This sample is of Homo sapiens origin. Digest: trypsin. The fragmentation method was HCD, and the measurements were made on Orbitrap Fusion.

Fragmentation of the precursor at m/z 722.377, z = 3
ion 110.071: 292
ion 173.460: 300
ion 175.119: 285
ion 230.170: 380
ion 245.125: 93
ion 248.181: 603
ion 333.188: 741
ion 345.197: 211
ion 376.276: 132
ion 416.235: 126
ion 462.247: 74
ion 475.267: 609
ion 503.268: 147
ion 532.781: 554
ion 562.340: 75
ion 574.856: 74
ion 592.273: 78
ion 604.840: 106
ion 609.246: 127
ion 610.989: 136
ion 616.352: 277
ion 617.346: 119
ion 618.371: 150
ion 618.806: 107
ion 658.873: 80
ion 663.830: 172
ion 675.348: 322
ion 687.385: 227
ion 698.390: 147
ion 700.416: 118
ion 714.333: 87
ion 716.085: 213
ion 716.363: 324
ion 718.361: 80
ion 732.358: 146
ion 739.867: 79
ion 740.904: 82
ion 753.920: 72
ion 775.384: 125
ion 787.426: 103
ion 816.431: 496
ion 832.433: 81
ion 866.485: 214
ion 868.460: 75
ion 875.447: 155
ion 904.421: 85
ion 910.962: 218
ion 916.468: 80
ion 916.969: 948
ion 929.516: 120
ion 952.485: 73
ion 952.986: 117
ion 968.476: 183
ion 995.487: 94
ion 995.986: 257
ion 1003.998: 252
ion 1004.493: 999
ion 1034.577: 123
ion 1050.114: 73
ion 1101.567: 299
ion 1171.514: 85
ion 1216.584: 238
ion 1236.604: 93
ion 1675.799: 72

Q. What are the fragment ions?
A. b(14)^2 916.969 | y(3) 333.188 | y(7)^2 475.267 | y(8)^2 532.781 | b(6) 816.431 | tag ion 230.170 | precursor-18^3 716.363 | y(11)^2 675.348 | b(9) 1101.567 | y(1) 175.119 | b(4) 616.352 | b(10) 1216.584 | b(5) 687.385 | y(16)^2 910.962 | b(1) 345.197 | y(15)^2 875.447 | b(3) 503.268 | b(2) 416.235 | y(13)^2 775.384 | b(7) 929.516 | int DK(+229.16)SG 617.346 | b(15)^2 13C 952.986 | y(10)^2 618.806 | b(11)^2 787.426 | y(2)-17 245.125 | y(10) 1236.604 | y(12)^2 739.867 | y(6) 592.273 | b(15)^2 952.485

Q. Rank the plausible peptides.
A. (+229.16)-DASLAELGDDK(+229.16)SGDASR (secure)